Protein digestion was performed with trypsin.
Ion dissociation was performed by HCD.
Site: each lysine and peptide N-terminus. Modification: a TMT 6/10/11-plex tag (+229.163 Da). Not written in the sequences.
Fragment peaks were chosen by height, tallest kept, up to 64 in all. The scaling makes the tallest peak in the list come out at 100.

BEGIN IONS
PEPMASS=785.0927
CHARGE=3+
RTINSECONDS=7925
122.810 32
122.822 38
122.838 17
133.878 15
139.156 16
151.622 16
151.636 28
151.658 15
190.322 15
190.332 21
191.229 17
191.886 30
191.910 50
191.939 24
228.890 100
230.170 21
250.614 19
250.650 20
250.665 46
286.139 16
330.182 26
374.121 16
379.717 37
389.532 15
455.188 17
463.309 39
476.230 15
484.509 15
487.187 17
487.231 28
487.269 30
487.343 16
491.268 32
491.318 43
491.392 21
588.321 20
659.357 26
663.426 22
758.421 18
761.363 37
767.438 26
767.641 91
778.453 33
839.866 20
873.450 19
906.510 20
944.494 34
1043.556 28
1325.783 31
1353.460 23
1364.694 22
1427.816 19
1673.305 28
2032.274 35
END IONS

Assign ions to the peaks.
463.309 y2 +SK, 663.426 y4 +SL, 778.453 y5 +D, 906.510 y6 +Q, 588.321 b4, 659.357 b5 +A, 758.421 b6 +V, 873.450 b7 +D, 944.494 b8 +A, 1043.556 b9 +V, 230.170 tag ion

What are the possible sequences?
DATAAVDAVFGSIQDSLSK
Certainty: 99%